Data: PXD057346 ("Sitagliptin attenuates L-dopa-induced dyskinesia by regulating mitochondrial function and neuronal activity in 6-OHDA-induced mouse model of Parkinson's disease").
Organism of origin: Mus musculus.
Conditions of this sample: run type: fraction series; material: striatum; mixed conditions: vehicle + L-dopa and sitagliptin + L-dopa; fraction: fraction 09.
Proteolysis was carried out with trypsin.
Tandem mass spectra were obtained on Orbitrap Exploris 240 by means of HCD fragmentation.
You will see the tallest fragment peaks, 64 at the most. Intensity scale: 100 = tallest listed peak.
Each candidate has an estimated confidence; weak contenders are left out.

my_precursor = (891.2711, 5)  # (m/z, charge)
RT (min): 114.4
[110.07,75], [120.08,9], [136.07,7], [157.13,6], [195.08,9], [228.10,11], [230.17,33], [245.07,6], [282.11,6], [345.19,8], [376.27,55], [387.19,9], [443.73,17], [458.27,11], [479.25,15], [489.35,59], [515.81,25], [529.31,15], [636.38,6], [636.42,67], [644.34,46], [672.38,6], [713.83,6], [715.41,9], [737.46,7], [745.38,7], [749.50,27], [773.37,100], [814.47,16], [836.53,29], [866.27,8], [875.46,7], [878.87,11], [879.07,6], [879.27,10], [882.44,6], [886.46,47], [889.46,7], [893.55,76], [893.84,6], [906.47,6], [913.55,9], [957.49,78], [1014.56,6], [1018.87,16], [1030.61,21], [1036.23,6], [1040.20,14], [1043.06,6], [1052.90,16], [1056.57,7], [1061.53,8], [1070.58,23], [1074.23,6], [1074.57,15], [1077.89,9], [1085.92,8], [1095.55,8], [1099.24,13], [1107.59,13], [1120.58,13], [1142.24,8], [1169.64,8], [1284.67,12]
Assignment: (tmt)-DLADELALVDVM(ox)EDK(tmt)LK(tmt)GEM(ox)MDLQHGSLFLK(tmt), 0.35; (tmt)-DLADELALVDVM(ox)EDK(tmt)LK(tmt)GEMM(ox)DLQHGSLFLK(tmt), 0.30; (tmt)-DLADELALVDVMEDK(tmt)LK(tmt)GEM(ox)M(ox)DLQHGSLFLK(tmt), 0.30
The fragments leave the site open.
Measured neutral mass: 4451.319 Da
Identified fragments (first sequence): y1 (376.27), y2 (489.35), y3 (636.42), y4 (749.50), y5 (836.53), y6 (893.55), y7 (1030.61), y7(2+) (515.81), y9(2+) (636.38), b1 (345.19), b2 (458.27), b3 (529.31), b4 (644.34), b5 (773.37), b6 (886.46), b7 (957.49), b8 (1070.58), b9 (1169.64), b10 (1284.67), a5 (745.38), int HG (195.08), int DE (245.07), int HGS (282.11), int EDK(tmt)L (715.41), immonium H (110.07), immonium F (120.08), intact tag (230.17)